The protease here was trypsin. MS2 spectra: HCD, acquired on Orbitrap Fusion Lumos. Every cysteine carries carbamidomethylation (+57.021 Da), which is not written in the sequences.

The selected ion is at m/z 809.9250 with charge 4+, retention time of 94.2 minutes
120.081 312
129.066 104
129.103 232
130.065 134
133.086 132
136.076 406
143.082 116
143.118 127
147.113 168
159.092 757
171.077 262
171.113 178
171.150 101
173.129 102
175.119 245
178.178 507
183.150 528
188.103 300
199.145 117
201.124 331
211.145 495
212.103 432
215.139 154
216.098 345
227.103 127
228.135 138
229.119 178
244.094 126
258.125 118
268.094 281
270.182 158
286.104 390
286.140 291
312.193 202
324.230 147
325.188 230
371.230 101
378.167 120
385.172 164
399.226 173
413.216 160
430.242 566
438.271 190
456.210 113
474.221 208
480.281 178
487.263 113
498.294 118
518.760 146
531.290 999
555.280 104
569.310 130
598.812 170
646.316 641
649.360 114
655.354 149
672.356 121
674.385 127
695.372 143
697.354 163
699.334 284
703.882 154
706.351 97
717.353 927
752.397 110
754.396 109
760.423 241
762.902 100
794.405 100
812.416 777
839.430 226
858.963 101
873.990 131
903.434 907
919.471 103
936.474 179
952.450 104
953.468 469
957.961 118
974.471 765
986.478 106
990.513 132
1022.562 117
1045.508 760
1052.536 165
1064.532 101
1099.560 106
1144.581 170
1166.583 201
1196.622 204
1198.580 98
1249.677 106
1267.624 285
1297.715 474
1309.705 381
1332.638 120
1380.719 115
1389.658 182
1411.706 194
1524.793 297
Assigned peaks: [(175.119, "y1 +R"), (430.242, "y4 +PSA"), (531.290, "y5 +T"), (646.316, "y6 +D"), (717.353, "y7 +A"), (903.434, "y8 +W"), (974.471, "y9 +A"), (1045.508, "y10 +A"), (1144.581, "y11 +V"), (1332.638, "y13 +GM"), (1389.658, "y14 +G"), (1099.560, "y22 2+"), (216.098, "b2 +NT"), (1411.706, "b14"), (1524.793, "b15 +I"), (762.902, "b15 2+"), (413.216, "y4-NH3"), (695.372, "b7-H2O"), (1022.562, "b10-NH3"), (697.354, "b14-H2O 2+"), (858.963, "b17-H2O 2+"), (188.103, "a2"), (228.135, "IGG internal"), (244.094, "GAD internal"), (286.140, "TPS internal"), (312.193, "TPI internal"), (324.230, "IPI internal"), (385.172, "ADTP internal"), (399.226, "PITS internal"), (438.271, "PIIGG internal"), (498.294, "PITSV internal"), (569.310, "PIIGGM internal"), (159.092, "imm(W)")]
Proposed peptides:
#1 NTPITSVPKTEGADIPIIGGMVAAWADTPSAR	0.90
Monoisotopic mass: 3235.6547 Da | Precursor error: +5.0 ppm | Explained intensity: 44% | Bond coverage: 15 of 31 | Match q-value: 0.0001 | Observed mass: 3235.671 Da | Residues the ladder does not order: N1-T2, P3-T10, E11-D14, P16-I18, G20-M21, P29-A31
Looks chimeric with: DSTVAVVVYDITNVNSFQQTTK (3+, m/z 810.41): y1 147.113, b5 474.221, b7 672.356, y6 752.397, y7 839.430, y8 953.468, y9 1052.536, y10 1166.583, y11 1267.624, y12 1380.719